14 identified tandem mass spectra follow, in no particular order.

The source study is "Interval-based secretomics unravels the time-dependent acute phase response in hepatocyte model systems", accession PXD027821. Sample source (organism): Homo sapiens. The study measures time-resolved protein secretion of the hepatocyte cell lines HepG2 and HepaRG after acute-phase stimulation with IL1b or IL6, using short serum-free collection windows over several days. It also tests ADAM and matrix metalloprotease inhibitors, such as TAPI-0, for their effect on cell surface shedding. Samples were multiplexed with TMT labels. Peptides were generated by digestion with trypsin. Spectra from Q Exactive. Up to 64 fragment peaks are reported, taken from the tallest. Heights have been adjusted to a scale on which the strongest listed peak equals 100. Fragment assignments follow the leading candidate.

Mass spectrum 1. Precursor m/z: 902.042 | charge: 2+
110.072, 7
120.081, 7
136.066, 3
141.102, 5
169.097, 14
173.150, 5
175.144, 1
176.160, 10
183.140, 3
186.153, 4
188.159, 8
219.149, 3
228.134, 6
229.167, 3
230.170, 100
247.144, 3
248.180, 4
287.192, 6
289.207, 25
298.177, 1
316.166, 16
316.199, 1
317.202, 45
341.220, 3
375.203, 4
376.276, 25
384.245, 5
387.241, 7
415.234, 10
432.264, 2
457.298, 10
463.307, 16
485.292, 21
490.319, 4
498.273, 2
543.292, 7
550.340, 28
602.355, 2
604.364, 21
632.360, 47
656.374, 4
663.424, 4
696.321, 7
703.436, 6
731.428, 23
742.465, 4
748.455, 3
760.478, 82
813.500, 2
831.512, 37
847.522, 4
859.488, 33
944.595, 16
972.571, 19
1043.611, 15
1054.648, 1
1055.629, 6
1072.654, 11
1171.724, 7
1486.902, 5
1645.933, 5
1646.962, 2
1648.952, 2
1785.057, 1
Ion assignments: 230.170 intact tag; 760.478 y5; 632.360 b4; 317.202 b1; 831.512 y6; 859.488 b6; 550.340 y3; 289.207 a1; 376.276 y1; 731.428 b5; 604.364 a4; 485.292 b3; 972.571 b7; 463.307 y2; 944.595 y7; 316.166 internal PAF; 1043.611 b8; 169.097 internal PA; 1072.654 y8; 415.234 internal PAFV; 457.298 a3; 543.292 internal PAFVQ; 1171.724 y9; 120.081 imm F; 703.436 a5; 228.134 internal VQ; 1055.629 y8-NH3; 141.102 internal PA-CO; 375.203 internal FVQ; 742.465 y5-H2O; 663.424 y4; 656.374 internal PAFVQL; 247.144 internal FV; 341.220 internal VQL; 219.149 internal FV-CO; 813.500 y6-H2O; 298.177 internal PLS; 1054.648 y8-H2O
Proposed peptides:
* (+229.16)-SPAFVQLAPLSSK(+229.16)	99%
Precursor neutral mass: 1802.069 Da

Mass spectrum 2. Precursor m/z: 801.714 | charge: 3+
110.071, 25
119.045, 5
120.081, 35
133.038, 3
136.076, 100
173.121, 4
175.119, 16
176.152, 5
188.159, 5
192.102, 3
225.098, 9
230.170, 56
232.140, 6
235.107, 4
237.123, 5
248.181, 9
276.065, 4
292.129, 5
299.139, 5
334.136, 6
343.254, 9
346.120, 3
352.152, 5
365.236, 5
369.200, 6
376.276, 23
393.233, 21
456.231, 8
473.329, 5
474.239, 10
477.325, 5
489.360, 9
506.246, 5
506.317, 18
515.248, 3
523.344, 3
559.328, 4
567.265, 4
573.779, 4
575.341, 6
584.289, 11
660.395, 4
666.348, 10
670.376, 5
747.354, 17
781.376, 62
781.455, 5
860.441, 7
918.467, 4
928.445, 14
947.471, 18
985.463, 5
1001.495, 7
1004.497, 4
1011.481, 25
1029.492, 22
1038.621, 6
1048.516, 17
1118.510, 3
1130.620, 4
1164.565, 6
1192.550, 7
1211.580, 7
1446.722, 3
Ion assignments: 136.076 imm Y; 781.376 b4; 230.170 intact tag; 120.081 imm F; 110.071 imm H; 1011.481 b6-H2O; 1029.492 b6; 393.233 b1; 506.317 b2; 947.471 y8; 1048.516 y9; 747.354 y6; 175.119 y1; 928.445 b5; 584.289 y5; 474.239 y8++; 666.348 b3; 225.098 internal SH; 456.231 y4; 1001.495 a6; 1211.580 y10; 1192.550 b7; 860.441 y7; 232.140 y2; 1164.565 a7; 369.200 y3; 352.152 internal YTS; 292.129 internal YQ; 365.236 a1; 567.265 y5-NH3; 276.065 internal C(+57.02)D
Proposed peptides:
* (+229.16)-YLC(+57.02)DFTYYTSLYQSHGR	99%
Precursor neutral mass: 2402.120 Da

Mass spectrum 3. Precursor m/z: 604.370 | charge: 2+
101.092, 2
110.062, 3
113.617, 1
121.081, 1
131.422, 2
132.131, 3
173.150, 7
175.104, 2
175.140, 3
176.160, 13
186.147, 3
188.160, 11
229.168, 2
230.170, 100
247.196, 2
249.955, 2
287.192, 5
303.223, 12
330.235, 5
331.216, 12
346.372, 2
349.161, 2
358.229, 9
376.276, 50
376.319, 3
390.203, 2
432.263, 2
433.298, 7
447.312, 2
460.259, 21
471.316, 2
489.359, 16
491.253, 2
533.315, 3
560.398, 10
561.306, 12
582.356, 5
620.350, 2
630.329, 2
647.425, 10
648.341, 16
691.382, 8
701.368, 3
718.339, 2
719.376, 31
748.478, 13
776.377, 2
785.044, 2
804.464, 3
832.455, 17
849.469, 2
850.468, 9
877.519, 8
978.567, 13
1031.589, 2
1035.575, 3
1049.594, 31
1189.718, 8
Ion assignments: 230.170 intact tag; 376.276 y1; 719.376 b5; 460.259 b2; 832.455 b6; 489.359 y2; 648.341 b4; 748.478 y5; 331.216 b1; 561.306 b3; 303.223 a1; 647.425 y4; 560.398 y3; 877.519 y6; 691.382 a5; 701.368 b5-H2O; 804.464 a6; 533.315 a3; 432.263 a2; 630.329 b4-H2O
Proposed peptides:
* (+229.16)-TETSAIK(+229.16)	99%
Precursor neutral mass: 1206.725 Da

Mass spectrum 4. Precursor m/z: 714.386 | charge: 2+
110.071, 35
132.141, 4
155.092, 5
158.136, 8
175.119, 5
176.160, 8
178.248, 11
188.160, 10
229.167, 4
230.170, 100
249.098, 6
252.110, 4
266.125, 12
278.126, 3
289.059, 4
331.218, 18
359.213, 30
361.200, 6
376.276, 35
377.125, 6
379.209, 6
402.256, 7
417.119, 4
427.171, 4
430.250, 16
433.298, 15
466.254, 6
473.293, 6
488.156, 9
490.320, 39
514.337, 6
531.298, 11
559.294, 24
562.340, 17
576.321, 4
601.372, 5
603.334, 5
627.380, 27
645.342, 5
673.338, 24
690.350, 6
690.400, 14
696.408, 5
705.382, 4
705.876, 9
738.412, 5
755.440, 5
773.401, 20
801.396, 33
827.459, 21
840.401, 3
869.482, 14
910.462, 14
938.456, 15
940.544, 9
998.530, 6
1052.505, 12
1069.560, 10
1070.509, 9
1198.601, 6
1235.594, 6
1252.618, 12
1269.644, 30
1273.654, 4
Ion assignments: 230.170 intact tag; 490.320 y2; 376.276 y1; 110.071 imm H; 801.396 b5; 359.213 b1; 627.380 y3; 559.294 b3; 673.338 b4; 773.401 a5; 331.218 a1; 430.250 b2; 938.456 b6; 869.482 y5; 910.462 a6; 266.125 internal QH; 1052.505 b7; 531.298 a3; 1069.560 y7; 705.876 p-NH3++; 402.256 a2; 473.293 y2-NH3; 998.530 y6; 738.412 y4-NH3; 755.440 y4; 645.342 a4; 252.110 internal HN; 705.382 p-H2O++
Proposed peptides:
* (+229.16)-EAENQHNK(+229.16)	99%
Precursor neutral mass: 1426.757 Da

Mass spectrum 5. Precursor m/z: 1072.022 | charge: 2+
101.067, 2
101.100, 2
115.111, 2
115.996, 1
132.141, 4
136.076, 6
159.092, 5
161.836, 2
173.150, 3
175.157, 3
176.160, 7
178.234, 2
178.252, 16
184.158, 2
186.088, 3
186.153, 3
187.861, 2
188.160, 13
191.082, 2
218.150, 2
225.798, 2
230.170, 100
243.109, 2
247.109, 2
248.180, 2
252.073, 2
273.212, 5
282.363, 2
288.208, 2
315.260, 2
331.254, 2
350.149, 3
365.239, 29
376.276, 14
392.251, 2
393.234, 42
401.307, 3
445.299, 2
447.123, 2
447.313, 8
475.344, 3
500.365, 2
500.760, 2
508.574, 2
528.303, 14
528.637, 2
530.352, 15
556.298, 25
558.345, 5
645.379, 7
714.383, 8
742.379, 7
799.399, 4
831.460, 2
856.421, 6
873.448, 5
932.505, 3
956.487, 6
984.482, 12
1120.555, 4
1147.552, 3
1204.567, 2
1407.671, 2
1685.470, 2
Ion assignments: 230.170 intact tag; 393.234 b1; 365.239 a1; 556.298 b2; 530.352 y3-CH4SO; 376.276 y1; 528.303 a2; 984.482 b6; 447.313 y2; 714.383 a3; 645.379 y4-CH4SO; 742.379 b3; 136.076 imm Y; 956.487 a6; 856.421 b5; 159.092 imm W; 799.399 b4; 1147.552 b7; 932.505 y6-CH4SO; 831.460 y5-CH4SO; 243.109 internal GGQ
Proposed peptides:
* (+229.16)-YYWGGQYTWDM(+15.99)AK(+229.16)	99%
Precursor neutral mass: 2142.029 Da

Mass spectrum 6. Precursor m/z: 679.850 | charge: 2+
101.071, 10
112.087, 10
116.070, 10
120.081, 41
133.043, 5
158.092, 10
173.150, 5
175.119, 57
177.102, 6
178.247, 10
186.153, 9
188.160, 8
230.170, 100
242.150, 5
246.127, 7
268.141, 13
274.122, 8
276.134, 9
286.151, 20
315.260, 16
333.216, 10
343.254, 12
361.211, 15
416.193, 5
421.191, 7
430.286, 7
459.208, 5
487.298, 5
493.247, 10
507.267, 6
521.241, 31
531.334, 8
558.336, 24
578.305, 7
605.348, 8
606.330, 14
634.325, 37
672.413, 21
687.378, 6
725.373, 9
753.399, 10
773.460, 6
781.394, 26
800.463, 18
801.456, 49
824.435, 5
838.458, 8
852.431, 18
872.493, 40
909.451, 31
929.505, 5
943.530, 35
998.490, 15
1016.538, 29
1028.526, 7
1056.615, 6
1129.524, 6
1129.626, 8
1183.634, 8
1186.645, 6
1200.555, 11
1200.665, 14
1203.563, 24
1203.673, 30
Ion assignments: 230.170 intact tag; 175.119 y1; 120.081 imm F; 634.325 b3; 521.241 b2; 909.451 b6; 781.394 b4; 286.151 y2-NH3; 852.431 b5; 361.211 b1; 998.490 y8; 606.330 a3; 158.092 y1-NH3; 333.216 a1; 753.399 a4; 101.071 imm Q; 112.087 imm R-NH3; 493.247 a2; 725.373 y6; 276.134 internal FAG; 838.458 y7; 578.305 y5; 421.191 internal C(+57.02)LF; 507.267 y4; 133.043 imm C(cam); 824.435 a5
Proposed peptides:
* (+229.16)-MC(+57.02)LFAGFQR	99%
Precursor neutral mass: 1357.685 Da

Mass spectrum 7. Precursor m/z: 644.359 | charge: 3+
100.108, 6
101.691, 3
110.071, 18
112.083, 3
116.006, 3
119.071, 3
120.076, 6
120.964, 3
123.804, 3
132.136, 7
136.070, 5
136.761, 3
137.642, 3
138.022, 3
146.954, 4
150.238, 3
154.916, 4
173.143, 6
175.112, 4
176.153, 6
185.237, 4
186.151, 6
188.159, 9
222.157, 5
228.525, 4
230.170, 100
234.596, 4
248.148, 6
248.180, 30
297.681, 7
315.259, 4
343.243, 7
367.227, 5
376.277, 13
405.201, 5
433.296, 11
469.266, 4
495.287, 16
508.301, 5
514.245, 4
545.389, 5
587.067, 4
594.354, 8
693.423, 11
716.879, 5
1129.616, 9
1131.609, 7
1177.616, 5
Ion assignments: 230.170 intact tag; 110.071 imm H; 495.287 b2; 376.277 y1; 433.296 y2; 693.423 b4; 594.354 b3; 297.681 b3++; 248.148 b2++; 367.227 b1
Proposed peptides:
* (+229.16)-HQVVVISGMTGC(+57.02)GK(+229.16)	90%
Precursor neutral mass: 1930.055 Da

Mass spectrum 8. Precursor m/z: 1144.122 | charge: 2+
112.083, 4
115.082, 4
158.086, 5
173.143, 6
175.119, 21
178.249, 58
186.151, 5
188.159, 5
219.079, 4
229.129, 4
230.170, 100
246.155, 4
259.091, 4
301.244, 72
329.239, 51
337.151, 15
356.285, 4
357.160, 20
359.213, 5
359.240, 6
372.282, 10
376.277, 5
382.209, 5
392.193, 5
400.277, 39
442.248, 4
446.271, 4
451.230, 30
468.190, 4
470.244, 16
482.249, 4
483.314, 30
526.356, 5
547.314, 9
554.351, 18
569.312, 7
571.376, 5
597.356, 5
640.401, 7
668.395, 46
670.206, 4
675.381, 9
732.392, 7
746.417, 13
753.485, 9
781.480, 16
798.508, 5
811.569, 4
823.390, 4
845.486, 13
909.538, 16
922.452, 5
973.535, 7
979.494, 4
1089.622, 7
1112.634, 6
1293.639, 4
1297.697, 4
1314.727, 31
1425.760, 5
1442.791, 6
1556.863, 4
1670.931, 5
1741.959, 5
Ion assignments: 230.170 intact tag; 301.244 a1; 329.239 b1; 668.395 b5-CH4SO; 400.277 b2; 1314.727 y13; 483.314 b3-CH4SO; 175.119 y1; 357.160 internal PQM; 554.351 b4-CH4SO; 470.244 internal PQML; 781.480 b6-CH4SO; 909.538 b7-CH4SO; 845.486 b6; 746.417 y8; 372.282 a2; 547.314 b3; 675.381 y7; 732.392 b5; 973.535 b7; 1089.622 y11; 569.312 internal PQMLV; 359.240 y3; 1425.760 b11-NH3; 246.155 y2; 446.271 y4; 1297.697 y13-NH3; 229.129 y2-NH3
Proposed peptides:
* (+229.16)-VAM(+15.99)ANIQPQMLVAGATSIAR	99%
Precursor neutral mass: 2286.229 Da

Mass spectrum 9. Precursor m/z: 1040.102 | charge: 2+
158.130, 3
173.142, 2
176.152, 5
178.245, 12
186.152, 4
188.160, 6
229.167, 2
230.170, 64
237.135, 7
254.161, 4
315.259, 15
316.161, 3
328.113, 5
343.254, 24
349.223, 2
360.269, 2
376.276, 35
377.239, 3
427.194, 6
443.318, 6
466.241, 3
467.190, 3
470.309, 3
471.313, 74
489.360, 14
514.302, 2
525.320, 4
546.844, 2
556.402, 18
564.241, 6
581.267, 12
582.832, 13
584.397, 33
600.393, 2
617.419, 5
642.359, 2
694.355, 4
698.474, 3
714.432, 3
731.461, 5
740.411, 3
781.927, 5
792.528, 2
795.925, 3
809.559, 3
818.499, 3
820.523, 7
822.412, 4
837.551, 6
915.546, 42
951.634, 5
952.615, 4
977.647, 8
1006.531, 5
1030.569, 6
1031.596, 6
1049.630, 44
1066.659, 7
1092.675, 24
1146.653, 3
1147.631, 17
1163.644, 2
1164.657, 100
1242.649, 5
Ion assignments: 1164.657 b8; 471.313 b2; 230.170 intact tag; 1049.630 b7; 915.546 y6; 376.276 y1; 584.397 b3; 343.254 b1; 556.402 a3; 1147.631 b8-NH3; 315.259 a1; 489.360 y2; 582.832 b8++; 581.267 internal PRPDD; 820.523 b5-NH3; 443.318 a2; 1030.569 y7; 837.551 b5; 427.194 internal PSNQ; 1031.596 p-NH3++; 731.461 y4; 1242.649 y9; 617.419 y3; 328.113 internal PDD; 254.161 internal PR; 525.320 b7++; 466.241 internal PRPD; 809.559 a5; 818.499 y5; 1146.653 b8-H2O; 795.925 b12++; 714.432 y4-NH3; 600.393 y3-NH3
Proposed peptides:
* (+229.16)-IQIPRPDDPSNQIK(+229.16)	99%
Precursor neutral mass: 2078.189 Da

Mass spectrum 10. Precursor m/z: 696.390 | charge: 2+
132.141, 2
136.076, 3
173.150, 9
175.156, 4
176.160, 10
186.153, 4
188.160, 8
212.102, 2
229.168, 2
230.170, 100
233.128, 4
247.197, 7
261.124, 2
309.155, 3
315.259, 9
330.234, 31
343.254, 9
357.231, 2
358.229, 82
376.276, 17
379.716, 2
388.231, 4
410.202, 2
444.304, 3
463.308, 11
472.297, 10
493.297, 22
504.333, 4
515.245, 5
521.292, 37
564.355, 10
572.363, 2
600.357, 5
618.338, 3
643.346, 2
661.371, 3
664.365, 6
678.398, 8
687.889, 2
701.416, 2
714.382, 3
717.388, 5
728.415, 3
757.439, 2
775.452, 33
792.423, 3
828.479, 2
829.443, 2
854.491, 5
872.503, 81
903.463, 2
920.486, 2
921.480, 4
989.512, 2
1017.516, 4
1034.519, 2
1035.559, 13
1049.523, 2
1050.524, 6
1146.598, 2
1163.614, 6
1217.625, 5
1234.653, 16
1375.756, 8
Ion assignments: 230.170 intact tag; 376.276 y1; 472.297 b2; 315.259 a1; 343.254 b1; 664.365 y3; 600.357 b3; 504.333 y2; 728.415 b4; 444.304 a2; 792.423 y4; 1049.523 y6; 903.463 y5-NH3; 920.486 y5; 572.363 a3
Proposed peptides:
* (+229.16)-LEQQC(+57.02)QK(+229.16)	90%
Precursor neutral mass: 1390.765 Da

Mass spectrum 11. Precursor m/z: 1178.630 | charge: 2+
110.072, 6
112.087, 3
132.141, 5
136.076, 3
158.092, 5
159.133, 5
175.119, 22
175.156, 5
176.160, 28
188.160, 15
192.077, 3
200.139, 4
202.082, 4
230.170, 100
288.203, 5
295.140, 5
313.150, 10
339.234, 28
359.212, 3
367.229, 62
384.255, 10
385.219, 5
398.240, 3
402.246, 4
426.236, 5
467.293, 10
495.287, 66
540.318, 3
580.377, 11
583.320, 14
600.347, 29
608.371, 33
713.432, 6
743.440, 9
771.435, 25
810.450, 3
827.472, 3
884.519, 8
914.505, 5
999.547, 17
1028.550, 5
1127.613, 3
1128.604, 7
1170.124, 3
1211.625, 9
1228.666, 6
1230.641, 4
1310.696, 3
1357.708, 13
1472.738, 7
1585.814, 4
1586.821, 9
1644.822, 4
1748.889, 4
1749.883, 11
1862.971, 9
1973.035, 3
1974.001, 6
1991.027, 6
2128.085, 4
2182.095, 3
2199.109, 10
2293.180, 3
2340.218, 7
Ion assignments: 230.170 intact tag; 495.287 b2; 367.229 b1; 608.371 b3; 600.347 y5; 339.234 a1; 771.435 b4; 175.119 y1; 999.547 b6; 583.320 y5-NH3; 1357.708 y12; 580.377 a3; 467.293 a2; 313.150 internal PTN; 743.440 a4; 1211.625 b8-H2O; 884.519 b5; 1472.738 y13; 1228.666 y11; 110.072 imm H; 713.432 y6; 1028.550 y9; 426.236 internal NIPT; 288.203 y2; 914.505 y8; 295.140 internal PTN-H2O; 385.219 y3-NH3; 158.092 y1-NH3; 1585.814 y14; 202.082 internal NS; 1748.889 y15; 402.246 y3; 1127.613 y10; 136.076 imm Y; 827.472 y7; 810.450 y7-NH3; 1310.696 b9-H2O; 112.087 imm R-NH3
Proposed peptides:
* (+229.16)-HQLYIDETVNSNIPTNLR	99%
Precursor neutral mass: 2355.245 Da

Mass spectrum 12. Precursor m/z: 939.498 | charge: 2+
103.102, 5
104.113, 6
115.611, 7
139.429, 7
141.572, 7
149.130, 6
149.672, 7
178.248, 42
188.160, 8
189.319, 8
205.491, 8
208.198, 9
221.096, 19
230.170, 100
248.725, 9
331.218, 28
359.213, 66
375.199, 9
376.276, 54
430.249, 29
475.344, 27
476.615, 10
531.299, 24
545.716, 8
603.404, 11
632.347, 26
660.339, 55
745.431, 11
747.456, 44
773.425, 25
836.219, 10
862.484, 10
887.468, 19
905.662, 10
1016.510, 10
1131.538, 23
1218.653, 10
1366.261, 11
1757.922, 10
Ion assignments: 230.170 intact tag; 359.213 b1; 660.339 b4; 376.276 y1; 747.456 y5; 430.249 b2; 331.218 a1; 475.344 y2; 632.347 a4; 773.425 b5; 531.299 b3; 1131.538 b8; 887.468 b6; 603.404 y3; 745.431 a5; 862.484 y6; 1218.653 y9; 1016.510 b7
Proposed peptides:
* (+229.16)-EATELNEDGSQVK(+229.16)	99%
Precursor neutral mass: 1876.981 Da

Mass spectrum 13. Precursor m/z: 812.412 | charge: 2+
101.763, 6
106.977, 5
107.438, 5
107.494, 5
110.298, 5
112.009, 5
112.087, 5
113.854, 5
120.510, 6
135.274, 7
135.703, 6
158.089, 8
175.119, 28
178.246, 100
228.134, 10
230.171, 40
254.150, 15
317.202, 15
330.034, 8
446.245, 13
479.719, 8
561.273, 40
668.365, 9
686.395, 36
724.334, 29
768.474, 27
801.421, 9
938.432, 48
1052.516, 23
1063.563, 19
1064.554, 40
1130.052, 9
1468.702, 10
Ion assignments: 938.432 b6; 561.273 b3; 230.171 intact tag; 686.395 y6; 724.334 b4; 175.119 y1; 1063.563 y9; 317.202 b1; 446.245 b2; 801.421 y7; 112.087 imm R-NH3
Proposed peptides:
* (+229.16)-SEDYVDIVQGNR	99%
Precursor neutral mass: 1622.809 Da

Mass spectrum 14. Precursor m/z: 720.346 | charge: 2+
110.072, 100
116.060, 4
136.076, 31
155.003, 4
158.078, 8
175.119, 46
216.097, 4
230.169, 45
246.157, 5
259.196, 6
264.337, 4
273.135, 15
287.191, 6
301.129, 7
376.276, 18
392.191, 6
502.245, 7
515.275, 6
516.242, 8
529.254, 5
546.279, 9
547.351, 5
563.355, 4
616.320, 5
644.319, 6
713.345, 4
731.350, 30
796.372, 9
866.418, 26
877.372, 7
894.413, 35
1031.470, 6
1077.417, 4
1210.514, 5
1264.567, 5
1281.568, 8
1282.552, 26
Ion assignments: 110.072 imm H; 175.119 y1; 230.169 intact tag; 894.413 b6; 136.076 imm Y; 731.350 b5; 866.418 a6; 273.135 internal YH-CO; 546.279 y4; 796.372 y6; 516.242 b7++; 301.129 internal YH; 644.319 b4; 515.275 b3; 287.191 b1; 1031.470 b7; 259.196 a1; 392.191 y3-NH3; 246.157 y2; 616.320 a4; 529.254 y4-NH3; 713.345 b5-H2O
Proposed peptides:
* (+229.16)-GNNESYHYAR	99%
Precursor neutral mass: 1438.677 Da